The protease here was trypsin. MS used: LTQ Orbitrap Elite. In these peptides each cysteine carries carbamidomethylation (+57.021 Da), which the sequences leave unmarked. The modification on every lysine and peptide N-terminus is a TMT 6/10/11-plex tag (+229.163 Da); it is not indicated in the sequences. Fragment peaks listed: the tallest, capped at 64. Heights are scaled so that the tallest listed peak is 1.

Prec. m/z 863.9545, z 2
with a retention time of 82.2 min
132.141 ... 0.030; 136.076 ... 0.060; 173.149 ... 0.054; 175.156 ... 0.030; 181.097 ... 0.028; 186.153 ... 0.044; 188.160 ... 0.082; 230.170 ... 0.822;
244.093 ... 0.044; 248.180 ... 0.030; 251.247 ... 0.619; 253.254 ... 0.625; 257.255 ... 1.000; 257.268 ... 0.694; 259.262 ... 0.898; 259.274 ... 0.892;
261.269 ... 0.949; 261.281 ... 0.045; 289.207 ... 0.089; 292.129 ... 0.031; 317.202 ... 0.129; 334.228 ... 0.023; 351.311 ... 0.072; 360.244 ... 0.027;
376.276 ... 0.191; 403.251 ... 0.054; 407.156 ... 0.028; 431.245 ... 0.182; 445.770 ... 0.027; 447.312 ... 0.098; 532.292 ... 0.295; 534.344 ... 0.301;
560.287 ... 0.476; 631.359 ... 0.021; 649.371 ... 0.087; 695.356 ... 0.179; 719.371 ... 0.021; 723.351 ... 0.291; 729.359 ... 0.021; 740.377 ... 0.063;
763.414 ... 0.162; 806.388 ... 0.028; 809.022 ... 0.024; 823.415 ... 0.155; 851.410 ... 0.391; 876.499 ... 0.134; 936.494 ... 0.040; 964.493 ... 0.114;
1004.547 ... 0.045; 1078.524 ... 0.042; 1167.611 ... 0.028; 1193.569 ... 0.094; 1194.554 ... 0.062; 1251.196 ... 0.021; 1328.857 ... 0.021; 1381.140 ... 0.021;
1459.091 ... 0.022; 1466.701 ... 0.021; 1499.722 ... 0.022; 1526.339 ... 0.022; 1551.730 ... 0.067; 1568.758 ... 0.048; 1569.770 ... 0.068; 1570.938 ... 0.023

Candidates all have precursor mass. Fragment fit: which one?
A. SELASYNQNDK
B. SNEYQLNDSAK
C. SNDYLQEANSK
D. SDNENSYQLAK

Choice B (SNEYQLNDSAK).

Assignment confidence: secure, 99%
Marked peaks:
m/z 136.076: immonium Y
m/z 230.170: cleaved tag
m/z 289.207: a1
m/z 317.202: b1
m/z 376.276: y1
m/z 403.251: a2
m/z 407.156: NEY internal
m/z 431.245: b2
m/z 447.312: y2
m/z 532.292: a3
m/z 534.344: y3
m/z 560.287: b3
m/z 631.359: y4-H2O
m/z 649.371: y4
m/z 695.356: a4
m/z 723.351: b4
m/z 763.414: y5
m/z 823.415: a5
m/z 851.410: b5
m/z 876.499: y6
m/z 936.494: a6
m/z 964.493: b6
m/z 1004.547: y7
m/z 1167.611: y8
m/z 1193.569: b8